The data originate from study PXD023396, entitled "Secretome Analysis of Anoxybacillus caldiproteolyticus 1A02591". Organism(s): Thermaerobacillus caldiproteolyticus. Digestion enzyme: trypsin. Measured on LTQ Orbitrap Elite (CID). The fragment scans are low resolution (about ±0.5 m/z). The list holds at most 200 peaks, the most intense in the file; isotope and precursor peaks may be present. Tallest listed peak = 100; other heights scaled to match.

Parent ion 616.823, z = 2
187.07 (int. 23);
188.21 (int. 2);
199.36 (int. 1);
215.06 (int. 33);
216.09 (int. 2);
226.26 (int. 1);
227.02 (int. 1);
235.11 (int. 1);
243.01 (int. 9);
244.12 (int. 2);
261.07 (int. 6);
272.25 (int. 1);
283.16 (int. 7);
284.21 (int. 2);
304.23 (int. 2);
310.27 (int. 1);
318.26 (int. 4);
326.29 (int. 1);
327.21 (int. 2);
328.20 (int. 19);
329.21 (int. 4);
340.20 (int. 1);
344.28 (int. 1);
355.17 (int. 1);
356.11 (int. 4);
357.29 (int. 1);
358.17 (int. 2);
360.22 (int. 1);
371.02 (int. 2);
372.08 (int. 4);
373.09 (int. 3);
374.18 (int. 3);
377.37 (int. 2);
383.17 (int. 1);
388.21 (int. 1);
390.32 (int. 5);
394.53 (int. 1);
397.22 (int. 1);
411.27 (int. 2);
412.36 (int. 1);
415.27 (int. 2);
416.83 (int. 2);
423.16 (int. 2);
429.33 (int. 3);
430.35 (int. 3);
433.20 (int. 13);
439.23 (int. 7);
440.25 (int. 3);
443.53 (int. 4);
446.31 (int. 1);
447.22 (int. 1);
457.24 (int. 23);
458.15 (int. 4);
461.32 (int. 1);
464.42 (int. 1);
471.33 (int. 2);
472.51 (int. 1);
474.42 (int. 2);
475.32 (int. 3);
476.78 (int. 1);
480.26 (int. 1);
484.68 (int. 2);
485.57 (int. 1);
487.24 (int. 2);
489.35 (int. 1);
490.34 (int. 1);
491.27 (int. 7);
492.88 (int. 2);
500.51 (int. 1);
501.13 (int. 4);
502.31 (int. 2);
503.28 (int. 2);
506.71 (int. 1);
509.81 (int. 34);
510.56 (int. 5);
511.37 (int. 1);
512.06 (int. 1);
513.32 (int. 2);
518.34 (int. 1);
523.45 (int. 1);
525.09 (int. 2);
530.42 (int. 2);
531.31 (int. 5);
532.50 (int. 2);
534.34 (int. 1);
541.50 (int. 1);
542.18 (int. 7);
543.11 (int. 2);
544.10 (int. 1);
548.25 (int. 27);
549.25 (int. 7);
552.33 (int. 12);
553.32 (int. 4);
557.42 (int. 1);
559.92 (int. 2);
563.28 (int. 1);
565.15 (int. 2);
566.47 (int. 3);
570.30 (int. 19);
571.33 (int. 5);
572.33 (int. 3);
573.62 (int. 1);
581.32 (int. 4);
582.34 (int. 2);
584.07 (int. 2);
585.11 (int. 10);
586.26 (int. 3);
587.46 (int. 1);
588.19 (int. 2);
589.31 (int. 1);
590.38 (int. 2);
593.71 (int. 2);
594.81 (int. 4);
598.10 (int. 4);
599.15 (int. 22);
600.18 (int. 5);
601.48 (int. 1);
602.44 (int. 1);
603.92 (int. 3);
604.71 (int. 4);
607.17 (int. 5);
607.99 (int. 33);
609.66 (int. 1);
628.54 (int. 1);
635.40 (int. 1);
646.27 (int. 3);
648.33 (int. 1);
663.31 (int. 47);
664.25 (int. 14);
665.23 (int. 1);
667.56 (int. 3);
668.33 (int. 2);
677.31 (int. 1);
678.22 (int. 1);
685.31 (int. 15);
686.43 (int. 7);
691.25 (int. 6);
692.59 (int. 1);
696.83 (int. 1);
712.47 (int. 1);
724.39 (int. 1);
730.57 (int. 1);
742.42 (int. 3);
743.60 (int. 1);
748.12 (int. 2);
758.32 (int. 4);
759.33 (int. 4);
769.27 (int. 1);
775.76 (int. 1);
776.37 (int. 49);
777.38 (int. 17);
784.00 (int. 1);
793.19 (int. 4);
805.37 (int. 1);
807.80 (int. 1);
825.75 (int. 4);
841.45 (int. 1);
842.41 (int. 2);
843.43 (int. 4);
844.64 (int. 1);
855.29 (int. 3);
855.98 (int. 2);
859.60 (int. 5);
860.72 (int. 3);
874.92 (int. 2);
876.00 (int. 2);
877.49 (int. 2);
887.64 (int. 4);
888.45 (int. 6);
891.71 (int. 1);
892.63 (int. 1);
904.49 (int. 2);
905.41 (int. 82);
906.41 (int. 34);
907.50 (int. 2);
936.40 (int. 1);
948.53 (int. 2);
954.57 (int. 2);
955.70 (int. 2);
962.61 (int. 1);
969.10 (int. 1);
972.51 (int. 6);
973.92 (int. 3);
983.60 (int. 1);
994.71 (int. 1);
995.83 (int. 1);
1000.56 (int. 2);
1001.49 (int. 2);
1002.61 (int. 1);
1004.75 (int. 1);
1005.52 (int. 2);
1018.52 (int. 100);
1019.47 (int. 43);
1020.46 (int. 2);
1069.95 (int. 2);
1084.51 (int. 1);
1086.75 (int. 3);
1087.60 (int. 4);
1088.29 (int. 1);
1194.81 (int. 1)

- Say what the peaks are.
  a2 (187.07), b2 (215.06), y2-H2O (243.01), y2 (261.07), b3 (328.20), y3 (390.32), a4 (429.33), b4-H2O (439.23), b4 (457.24), b4 isotope (458.15), y4 (491.27), y9 2+ (509.81), y5-NH3 (531.31), y5-NH3 isotope (532.50), y5 (548.25), y5 isotope (549.25), b5-H2O (552.33), b5-H2O isotope (553.32), b5 (570.30), b5 isotope (571.33), precursor-H2O 2+ (607.99), y6-NH3 (646.27), y6 (663.31), y6 isotope (664.25), b6 (685.31), b6 isotope (686.43), b7 (742.42), b7 isotope (743.60), y7-H2O (758.32), y7 (776.37), y7 isotope (777.38), b8 (843.43), y8-NH3 (888.45), y8 (905.41), y8 isotope (906.41), b9 (972.51), y9-H2O (1000.56), y9 (1018.52), y9 isotope (1019.47)

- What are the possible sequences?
  TLIELDGTENK, near certain

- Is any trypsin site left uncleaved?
  The peptide contains none.

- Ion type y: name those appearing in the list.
  y2, y3, y4, y5, y6, y7, y8 and y9.

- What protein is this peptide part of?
  Enolase (eno, A0A7W0BZ67), residues 93 to 103.